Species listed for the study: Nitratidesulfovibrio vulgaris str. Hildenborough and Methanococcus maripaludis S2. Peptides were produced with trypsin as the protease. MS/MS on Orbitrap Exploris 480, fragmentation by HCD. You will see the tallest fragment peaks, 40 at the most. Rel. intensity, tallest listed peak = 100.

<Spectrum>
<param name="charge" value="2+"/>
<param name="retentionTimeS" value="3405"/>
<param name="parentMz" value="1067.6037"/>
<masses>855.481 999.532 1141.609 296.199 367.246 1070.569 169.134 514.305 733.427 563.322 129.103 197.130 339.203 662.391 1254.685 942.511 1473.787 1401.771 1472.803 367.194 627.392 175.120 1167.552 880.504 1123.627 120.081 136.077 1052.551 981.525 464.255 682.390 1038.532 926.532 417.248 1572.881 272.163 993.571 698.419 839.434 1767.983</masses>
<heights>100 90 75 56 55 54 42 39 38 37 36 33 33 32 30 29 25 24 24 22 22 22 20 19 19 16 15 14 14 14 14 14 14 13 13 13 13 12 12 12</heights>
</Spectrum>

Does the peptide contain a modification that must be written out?
Yes. Present: cyclisation to pyroglutamate on the N-terminus.

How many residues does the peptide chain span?
The peptide has 21 residues.

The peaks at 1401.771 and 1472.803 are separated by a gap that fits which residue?
For a gap of 71.032, the match is alanine (A), with residue mass 71.037.

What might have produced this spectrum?
(pyro)-QAAIPVVAFIAAGSPPMILER
Assignment confidence: probable
Runners-up: none

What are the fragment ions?
120.081 -> imm(F), 169.134 -> internal-PV-CO, 175.120 -> y1, 197.130 -> internal-PV, 296.199 -> internal-PVV, 417.248 -> y3, 464.255 -> b5, 514.305 -> internal-PVVAF, 563.322 -> b6, 627.392 -> internal-PVVAFI, 662.391 -> b7, 733.427 -> b8, 855.481 -> y7, 880.504 -> b9, 942.511 -> y8, 981.525 -> y9-H2O, 993.571 -> b10, 999.532 -> y9, 1052.551 -> y10-H2O, 1070.569 -> y10, 1141.609 -> y11, 1254.685 -> y12, 1401.771 -> y13, 1472.803 -> y14, 1767.983 -> y17

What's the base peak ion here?
The ion observed at m/z 855.481 is y7. It represents the last 7 residues (PPMILER), charge 1+.